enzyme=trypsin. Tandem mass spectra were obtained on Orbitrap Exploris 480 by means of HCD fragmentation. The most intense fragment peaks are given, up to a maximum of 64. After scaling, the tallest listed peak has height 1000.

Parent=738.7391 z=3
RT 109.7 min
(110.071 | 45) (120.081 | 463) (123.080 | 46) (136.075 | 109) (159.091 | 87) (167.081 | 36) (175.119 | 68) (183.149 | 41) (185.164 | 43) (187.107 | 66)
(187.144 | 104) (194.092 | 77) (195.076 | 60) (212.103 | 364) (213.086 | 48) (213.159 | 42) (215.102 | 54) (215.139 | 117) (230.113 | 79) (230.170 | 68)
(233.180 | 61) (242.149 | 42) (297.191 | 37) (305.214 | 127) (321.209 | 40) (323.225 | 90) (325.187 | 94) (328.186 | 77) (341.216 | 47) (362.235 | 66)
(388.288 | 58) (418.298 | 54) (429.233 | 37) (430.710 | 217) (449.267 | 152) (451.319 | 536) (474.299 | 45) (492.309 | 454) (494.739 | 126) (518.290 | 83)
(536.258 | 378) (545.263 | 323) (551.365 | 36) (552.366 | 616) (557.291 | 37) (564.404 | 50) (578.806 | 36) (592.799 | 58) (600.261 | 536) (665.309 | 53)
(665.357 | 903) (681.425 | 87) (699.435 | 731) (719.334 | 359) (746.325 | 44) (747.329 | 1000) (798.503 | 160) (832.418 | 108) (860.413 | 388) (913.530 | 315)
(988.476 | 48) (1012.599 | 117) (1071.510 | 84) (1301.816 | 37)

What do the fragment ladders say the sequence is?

The precursor at m/z 738.7391, charge 3+, has a neutral mass of 2213.195 Da.

Reading from the C-terminal end, the y series starts at water plus a proton (19.018):
y1 451.319: +432.301 = K(+304.21)
y2 552.366: +101.047 = T
y3 699.435: +147.069 = F
y4 798.503: +99.068 = V
y5 913.530: +115.027 = D
y6 1012.599: +99.069 = V
Step from the final y ion to the whole peptide (MH+): 1201.60 = a gap of unknown composition

b series, read from the N-terminus, beginning at a proton (1.007):
b1 362.235: +361.228 = G with the terminal +304.21
b2 449.267: +87.032 = S
b3 600.261: +150.994 = C(+47.98)
b4 747.329: +147.068 = F
b5 860.413: +113.084 = L/I
b6 988.476: +128.063 = Q

Given the precursor mass, the b ion at 988.476 and the y ion at 1012.599 break bonds that are 214.14 apart: a mass that would fit L/I + T

So far the sequence reads (+304.21)-GSC(+47.98)FLQ(214.14 Da)VDVFTK(+304.21), with masses in place of the unread parts. Leu and Ile weigh the same, so both are written L.

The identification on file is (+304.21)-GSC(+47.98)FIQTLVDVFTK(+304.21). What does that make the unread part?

214.14 Da is TL, whose residues add up to 214.132.
Its calculated mass is 2213.190 Da, and the precursor gives 2213.195.

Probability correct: 0.90
What each peak is: imm F (120.081), int(LV-CO) (185.164), int(VD-CO) (187.107), int(TL-CO) (187.144), int(QT-H2O) (212.103), int(LV) (213.159), int(VD) (215.102), int(TL) (215.139), int(QT) (230.113), int(IQ) (242.149), whole tag (305.214), int(LVD) (328.186), y3-H2O^2 (341.216), b1 (362.235), int(TLVD) (429.233), b2 (449.267), y1 (451.319), y2 (552.366), b3 (600.261), y3-H2O (681.425), y3 (699.435), a4 (719.334), b4 (747.329), y4 (798.503), a5 (832.418), b5 (860.413), y5 (913.530), b6 (988.476), y6 (1012.599), b7-H2O (1071.510)